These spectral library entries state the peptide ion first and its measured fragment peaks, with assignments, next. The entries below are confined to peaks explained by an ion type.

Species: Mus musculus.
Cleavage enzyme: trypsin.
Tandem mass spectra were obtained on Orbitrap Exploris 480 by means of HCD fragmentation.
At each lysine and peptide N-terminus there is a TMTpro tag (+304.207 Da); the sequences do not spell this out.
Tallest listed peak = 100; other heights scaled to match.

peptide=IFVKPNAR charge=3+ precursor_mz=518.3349
<peaks>
112.088	16 R-NH3 immonium
120.081	66 F immonium
158.093	23 y1-NH3
175.119	100 y1
305.215	55 tag ion
343.173	16 y3-NH3
390.304	18 a1
418.299	38 b1
440.227	21 y4-NH3
457.253	51 y4
548.874	26 b4(2+)
565.368	30 b2
568.351	18 y7(2+)
664.438	19 b3
1135.695	37 y7
</peaks>
P(correct): 0.98

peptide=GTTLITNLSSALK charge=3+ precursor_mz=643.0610
<peaks>
197.129	6 internal TL-H2O
200.140	4 internal NL-CO
201.124	2 internal LS
215.139	4 internal TL
216.098	12 internal TN
228.134	3 internal NL
305.214	9 tag ion
329.182	4 internal ITN
362.236	2 b1
451.320	50 y1
463.284	6 b2
546.322	13 b3-H2O
564.332	40 b3
564.405	35 y2
635.443	14 y3
649.422	11 a4
659.407	8 b4-H2O
677.417	100 b4
722.475	15 y4
762.506	3 a5
790.501	34 b5
809.507	16 y5
873.539	10 b6-H2O
891.549	10 b6
987.580	2 b7-H2O
1005.592	11 b7
</peaks>
P(correct): 0.90

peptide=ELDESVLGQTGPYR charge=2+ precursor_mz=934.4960
<peaks>
112.088	7 R-NH3 immonium
158.093	7 y1-NH3
175.120	50 y1
305.215	16 tag ion
406.263	10 a1
418.210	16 y3-NH3
434.258	35 b1
435.236	9 y3
475.231	17 y4-NH3
492.258	19 y4
547.343	8 b2
576.280	7 y5-NH3
593.306	12 y5
662.371	32 b3
778.387	20 y7
791.414	13 b4
860.436	8 b5-H2O
878.446	22 b5
891.471	20 y8
925.490	9 precursor-H2O(2+)
959.504	7 b6-H2O
977.515	19 b6
990.541	7 y9
1077.572	36 y10
1090.600	11 b7
1188.604	10 y11-H2O
1206.615	100 y11
1321.641	15 y12
1434.727	30 y13
</peaks>
P(correct): 0.99

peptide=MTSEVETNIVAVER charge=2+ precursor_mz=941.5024
<peaks>
102.056	9 E immonium
112.087	11 R-NH3 immonium
158.093	14 y1-NH3
175.120	100 y1
229.119	12 internal EV
287.136	9 y2-NH3
305.215	46 tag ion
408.260	23 a1
436.256	48 b1
474.269	15 y4
537.305	15 b2
573.337	17 y5
624.337	10 b3
686.422	10 y6
725.385	8 a4
753.380	44 b4
783.439	10 y7-NH3
800.465	13 y7
852.449	35 b5
901.514	45 y8
932.496	12 precursor-H2O(2+)
981.492	28 b6
1030.557	25 y9
1064.529	8 b7-H2O
1082.539	8 b7
1129.624	38 y10
1178.573	8 b8-H2O
1196.584	33 b8
1258.665	9 y11
1309.668	9 b9
1345.699	37 y12
1408.734	9 b10
1446.748	46 y13
</peaks>
P(correct): 0.99